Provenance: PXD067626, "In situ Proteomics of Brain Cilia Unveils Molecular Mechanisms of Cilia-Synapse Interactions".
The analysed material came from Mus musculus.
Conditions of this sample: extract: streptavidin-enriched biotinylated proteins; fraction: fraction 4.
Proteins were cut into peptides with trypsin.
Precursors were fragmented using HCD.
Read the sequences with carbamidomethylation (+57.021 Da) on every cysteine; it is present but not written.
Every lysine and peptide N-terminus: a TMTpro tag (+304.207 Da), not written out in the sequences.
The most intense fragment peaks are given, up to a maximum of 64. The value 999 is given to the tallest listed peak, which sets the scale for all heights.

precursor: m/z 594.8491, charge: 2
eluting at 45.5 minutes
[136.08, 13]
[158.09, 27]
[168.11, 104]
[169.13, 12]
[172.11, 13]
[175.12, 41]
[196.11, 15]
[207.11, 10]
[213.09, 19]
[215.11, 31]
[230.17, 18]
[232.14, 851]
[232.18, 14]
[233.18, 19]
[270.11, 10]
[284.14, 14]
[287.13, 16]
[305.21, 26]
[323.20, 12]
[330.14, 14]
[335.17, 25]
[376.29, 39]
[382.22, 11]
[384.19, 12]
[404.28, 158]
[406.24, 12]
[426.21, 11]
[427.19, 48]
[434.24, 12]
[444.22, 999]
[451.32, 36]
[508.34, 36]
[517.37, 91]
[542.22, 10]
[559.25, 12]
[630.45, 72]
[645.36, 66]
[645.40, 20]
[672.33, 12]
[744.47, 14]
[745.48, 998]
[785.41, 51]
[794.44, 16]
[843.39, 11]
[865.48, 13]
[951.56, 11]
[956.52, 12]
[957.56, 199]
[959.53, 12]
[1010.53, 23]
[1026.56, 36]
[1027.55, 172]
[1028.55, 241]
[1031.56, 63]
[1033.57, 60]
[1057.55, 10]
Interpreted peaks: y1 175.12, y2 232.14, y4 444.22, y5 559.25, y6 672.33, y7 785.41, b1 404.28, b2 517.37, b3 630.45, b4 745.48, b6 957.56, y1-NH3 158.09, y2-NH3 215.11, y3-NH3 330.14, y4-H2O 426.21, y4-NH3 427.19, y5-NH3 542.22, a1 376.29, internal DP 213.09, internal PDG 270.11, tag ion 305.21
Candidate peptides:
#1 VLLDPDGR 99%
Modified residues: only the fixed ones; Formula: C46[13C]7H90N12[15N]2O16; Calculated monoisotopic mass: 1187.6835 Da; Precursor error: +0.1 ppm; Intensity explained: 76%; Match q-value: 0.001; Organism: Mus musculus; Measured neutral mass: 1187.684 Da; Residues the ladder does not order: P5-D6